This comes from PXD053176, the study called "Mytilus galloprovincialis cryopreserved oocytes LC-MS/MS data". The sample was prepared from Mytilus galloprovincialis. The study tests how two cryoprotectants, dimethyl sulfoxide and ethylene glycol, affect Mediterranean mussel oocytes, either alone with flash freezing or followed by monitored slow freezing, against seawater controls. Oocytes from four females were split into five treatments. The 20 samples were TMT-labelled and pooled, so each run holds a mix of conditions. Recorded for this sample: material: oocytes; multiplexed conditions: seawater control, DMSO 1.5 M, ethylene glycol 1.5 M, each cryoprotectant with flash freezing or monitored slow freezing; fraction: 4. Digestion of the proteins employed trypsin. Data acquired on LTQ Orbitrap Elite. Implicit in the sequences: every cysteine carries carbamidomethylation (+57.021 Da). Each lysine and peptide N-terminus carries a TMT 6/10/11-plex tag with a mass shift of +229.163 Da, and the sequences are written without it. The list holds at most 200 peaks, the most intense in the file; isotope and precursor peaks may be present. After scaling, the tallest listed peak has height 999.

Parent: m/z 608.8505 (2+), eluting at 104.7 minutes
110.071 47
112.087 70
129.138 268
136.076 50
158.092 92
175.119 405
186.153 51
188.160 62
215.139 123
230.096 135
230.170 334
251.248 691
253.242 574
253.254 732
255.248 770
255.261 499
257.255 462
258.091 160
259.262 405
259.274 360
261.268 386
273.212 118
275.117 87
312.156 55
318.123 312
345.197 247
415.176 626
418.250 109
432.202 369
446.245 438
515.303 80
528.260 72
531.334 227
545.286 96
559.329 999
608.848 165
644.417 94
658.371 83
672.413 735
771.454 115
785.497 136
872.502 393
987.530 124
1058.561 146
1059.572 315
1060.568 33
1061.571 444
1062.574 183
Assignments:
b3	559.329
b4	672.413
y3-NH3	415.176
b2	446.245
y1	175.119
y7	872.502
y3	432.202
intact tag	230.170
y2-NH3	318.123
reporter ion	129.138
b1	345.197
a3	531.334
precursor++	608.848
internal PC	258.091
b5	785.497
internal PC-CO	230.096
internal TL	215.139
y6	771.454
a2	418.250
y4	545.286
a4	644.417
y1-NH3	158.092
y5	658.371
y4-NH3	528.260
imm R-NH3	112.087
Rank 1: DTLILPCR (confident)
Modifications: only the fixed ones | Theoretical neutral mass: 1215.6848 Da | Intensity explained: 50% | Backbone bonds with an ion: 6 of 7 | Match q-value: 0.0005 | Observed mass: 1215.686 Da | Residues whose order the peaks leave open: P6-C7